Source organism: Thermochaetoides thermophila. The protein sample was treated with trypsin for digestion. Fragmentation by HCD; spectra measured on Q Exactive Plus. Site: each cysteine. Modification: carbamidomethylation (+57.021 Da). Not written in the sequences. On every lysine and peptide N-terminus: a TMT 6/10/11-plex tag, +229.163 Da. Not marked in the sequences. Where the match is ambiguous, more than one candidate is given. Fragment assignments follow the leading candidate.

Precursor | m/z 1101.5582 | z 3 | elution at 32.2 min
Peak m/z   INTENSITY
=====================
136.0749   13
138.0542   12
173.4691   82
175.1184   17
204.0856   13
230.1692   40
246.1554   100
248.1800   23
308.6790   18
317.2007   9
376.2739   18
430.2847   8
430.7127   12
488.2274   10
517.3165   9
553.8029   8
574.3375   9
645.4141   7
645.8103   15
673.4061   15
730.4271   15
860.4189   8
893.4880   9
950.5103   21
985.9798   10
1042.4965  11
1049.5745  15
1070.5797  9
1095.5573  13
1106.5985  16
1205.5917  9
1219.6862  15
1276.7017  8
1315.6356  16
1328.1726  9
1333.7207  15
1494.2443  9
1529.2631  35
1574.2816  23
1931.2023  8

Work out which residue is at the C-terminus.
Arginine (R)

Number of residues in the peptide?
31 amino acid residues.

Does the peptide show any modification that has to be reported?
No modification to report.

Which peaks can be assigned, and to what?
175.1184 -> y1, 246.1554 -> y2, 308.6790 -> y5++, 860.4189 -> y7, 430.7127 -> y7++, 488.2274 -> y8++, 1042.4965 -> y20++, 1205.5917 -> y24++, 1315.6356 -> y26++, 317.2007 -> b1, 430.2847 -> b2, 517.3165 -> b3, 574.3375 -> b4, 673.4061 -> b5, 730.4271 -> b6, 893.4880 -> b7, 950.5103 -> b8, 1049.5745 -> b9, 1106.5985 -> b10, 1219.6862 -> b11, 1276.7017 -> b12, 1333.7207 -> b13, 1529.2631 -> b29++, 645.4141 -> a5, 1095.5573 -> precursor-H2O+++, 136.0749 -> imm(Y), 230.1692 -> whole tag

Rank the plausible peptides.
SLSGVGYGVGIGGPLAGLVAEEDDEDRVDAR 99%

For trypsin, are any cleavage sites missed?
n = 1; after R27.

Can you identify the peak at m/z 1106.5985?
m/z 1106.5985 represents b10, namely the first 10 residues (SLSGVGYGVG), charge 1+.